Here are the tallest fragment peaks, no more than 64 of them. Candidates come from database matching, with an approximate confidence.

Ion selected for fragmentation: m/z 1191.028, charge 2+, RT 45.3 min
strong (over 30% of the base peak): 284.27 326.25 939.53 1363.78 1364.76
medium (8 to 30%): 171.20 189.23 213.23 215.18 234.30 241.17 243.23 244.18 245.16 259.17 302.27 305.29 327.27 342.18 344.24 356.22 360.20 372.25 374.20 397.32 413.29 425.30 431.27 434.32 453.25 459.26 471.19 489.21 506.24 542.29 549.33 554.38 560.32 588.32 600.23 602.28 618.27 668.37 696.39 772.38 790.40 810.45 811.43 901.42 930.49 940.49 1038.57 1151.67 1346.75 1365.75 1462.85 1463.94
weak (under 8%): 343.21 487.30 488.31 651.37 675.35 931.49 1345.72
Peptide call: STLEEDDEVPDLVENFDEASK
ID confidence: almost certain, 99%
Lower-ranked matches: none in contention
Modifications: none
Elemental formula: C100H153N23O44
Calculated monoisotopic mass: 2380.0442 Da
From protein: Transcription factor BTF3 (LOC726620, A0A7M7L6B0)
Location: 128-148
Protein's organism: Apis mellifera
Measured neutral mass: 2380.041 Da
Order not fixed by the main ion series: S1-T2, P10-D11, S20-K21
Matched peaks: 1363.78 y12 | 1364.76 y12 isotope | 284.27 b3-H2O | 939.53 y8 | 810.45 y7 | 549.33 y5 | 413.29 b4-H2O | 431.27 b4 | 434.32 y4 | 696.39 y6 | 1038.57 y9 | 234.30 y2 | 940.49 y8 isotope | 305.29 y3 | 811.43 y7 isotope | 1151.67 y10 | 1462.85 y13 | 189.23 b2 | 560.32 b5 | 542.29 b5-H2O | 302.27 b3 | 772.38 b7-H2O | 1463.94 y13 isotope | 790.40 b7 | 901.42 b8-H2O | 171.20 b2-H2O | 675.35 b6 | 1345.72 y12-H2O

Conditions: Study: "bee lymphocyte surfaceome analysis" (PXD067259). Derived from Apis mellifera. Sample details: material: hemocytes; extract: cell-surface tryptic shaving peptides. Digested with trypsin. Acquisition details: instrument Orbitrap Exploris 240, fragmentation HCD. MS2 resolution: low (0.5 m/z tolerance).